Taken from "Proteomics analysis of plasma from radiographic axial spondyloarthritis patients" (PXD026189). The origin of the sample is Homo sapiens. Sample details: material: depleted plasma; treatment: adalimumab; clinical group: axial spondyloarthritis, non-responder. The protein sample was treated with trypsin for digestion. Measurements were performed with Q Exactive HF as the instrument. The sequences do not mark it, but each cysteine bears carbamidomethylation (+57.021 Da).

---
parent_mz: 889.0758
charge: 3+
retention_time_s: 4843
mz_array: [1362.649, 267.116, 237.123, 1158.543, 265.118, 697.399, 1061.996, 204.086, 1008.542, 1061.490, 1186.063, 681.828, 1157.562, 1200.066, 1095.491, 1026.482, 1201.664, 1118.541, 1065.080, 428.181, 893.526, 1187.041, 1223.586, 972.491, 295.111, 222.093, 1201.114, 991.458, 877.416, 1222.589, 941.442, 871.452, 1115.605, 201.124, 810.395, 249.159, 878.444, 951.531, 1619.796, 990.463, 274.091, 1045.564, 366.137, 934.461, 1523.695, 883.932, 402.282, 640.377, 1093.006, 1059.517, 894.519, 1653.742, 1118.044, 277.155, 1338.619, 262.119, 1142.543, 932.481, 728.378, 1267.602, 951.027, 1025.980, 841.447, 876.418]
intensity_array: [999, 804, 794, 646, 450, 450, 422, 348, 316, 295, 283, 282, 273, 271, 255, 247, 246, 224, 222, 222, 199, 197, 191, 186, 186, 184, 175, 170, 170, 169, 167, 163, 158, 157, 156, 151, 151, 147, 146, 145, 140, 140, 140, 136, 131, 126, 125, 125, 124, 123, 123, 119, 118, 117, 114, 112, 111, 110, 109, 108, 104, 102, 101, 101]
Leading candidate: MYSVN(-17.03)GYTFGSLPGLSMCAEDRVK (prob. 40%)
Measured neutral mass: 2664.206 Da
Fragment assignments: 1362.649: y12, 267.116: a2, 1186.063: y22^2, 681.828: y12^2, 1095.491: y9, 295.111: b2, 877.416: y7, 810.395: y15^2, 1619.796: y15, 934.461: y17^2, 883.932: y16^2, 402.282: y3, 1093.006: y20^2, 1142.543: y21^2, 1267.602: y23^2